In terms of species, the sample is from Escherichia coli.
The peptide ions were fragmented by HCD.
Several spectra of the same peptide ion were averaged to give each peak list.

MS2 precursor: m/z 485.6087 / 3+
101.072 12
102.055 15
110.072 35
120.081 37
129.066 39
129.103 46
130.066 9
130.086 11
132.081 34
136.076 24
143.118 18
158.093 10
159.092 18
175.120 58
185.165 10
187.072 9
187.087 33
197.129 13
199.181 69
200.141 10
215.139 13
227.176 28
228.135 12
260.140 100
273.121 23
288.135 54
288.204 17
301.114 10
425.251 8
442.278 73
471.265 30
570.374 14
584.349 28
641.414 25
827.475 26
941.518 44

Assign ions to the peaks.
y1 (175.120) | y2 (288.204) | y4 (442.278) | y5 (570.374) | y6 (641.414) | y8 (827.475) | y9 (941.518) | y9^2 (471.265) | y11^2 (584.349) | b2 (288.135) | y1-NH3 (158.093) | y4-NH3 (425.251) | a2 (260.140) | internal-GE (187.072) | internal-LI-CO (199.181) | internal-AK (200.141) | internal-LI (227.176) | internal-IN (228.135) | internal-NGE (301.114) | immonium E (102.055) | immonium W (159.092)

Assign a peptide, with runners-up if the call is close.
- TWLINGEAKPGLR (confidence 99%)

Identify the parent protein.
N-acetylneuraminate epimerase (nanM, P39371), residues 222 to 234.

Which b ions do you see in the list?
b2.

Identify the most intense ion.
m/z 260.140 is a2: the first 2 residues (TW), charge 1+, minus CO.